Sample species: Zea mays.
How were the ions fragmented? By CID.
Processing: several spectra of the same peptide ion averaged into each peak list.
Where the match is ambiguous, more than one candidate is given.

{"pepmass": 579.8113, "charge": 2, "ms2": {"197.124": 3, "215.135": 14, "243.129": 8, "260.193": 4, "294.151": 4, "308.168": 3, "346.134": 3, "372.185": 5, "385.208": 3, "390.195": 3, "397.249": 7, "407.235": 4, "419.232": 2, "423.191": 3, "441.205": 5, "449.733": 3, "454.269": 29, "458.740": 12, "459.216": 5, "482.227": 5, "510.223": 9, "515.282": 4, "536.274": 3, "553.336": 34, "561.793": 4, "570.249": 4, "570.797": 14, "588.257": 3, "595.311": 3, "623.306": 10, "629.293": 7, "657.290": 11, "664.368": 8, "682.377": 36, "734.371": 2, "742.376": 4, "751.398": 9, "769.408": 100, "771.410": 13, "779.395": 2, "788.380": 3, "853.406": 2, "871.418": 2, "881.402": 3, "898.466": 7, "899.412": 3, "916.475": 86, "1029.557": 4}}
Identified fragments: 260.193 [y2] | 397.249 [y3] | 454.269 [y4] | 553.336 [y5] | 682.377 [y6] | 769.408 [y7] | 385.208 [y7++] | 916.475 [y8] | 458.740 [y8++] | 1029.557 [y9] | 515.282 [y9++] | 243.129 [b2] | 390.195 [b3] | 899.412 [b8] | 664.368 [y6-H2O] | 751.398 [y7-H2O] | 898.466 [y8-H2O] | 449.733 [y8-H2O++] | 372.185 [b3-H2O] | 459.216 [b4-H2O] | 588.257 [b5-H2O] | 881.402 [b8-H2O] | 441.205 [b8-H2O++] | 215.135 [a2] | 871.418 [a8] | 570.797 [precursor-H2O++] | 294.151 [internal VGH] | 308.168 [internal GHL] | 407.235 [internal VGHL] | 423.191 [internal EVGH]
Peptide: ELFSEVGHLK - confident
Molecular formula: C53H83N13O16
Calculated monoisotopic mass: 1157.6081 Da
Share of listed intensity explained: 82%
Bonds covered: 8 of 9
Order not shown by the fragments: L9-K10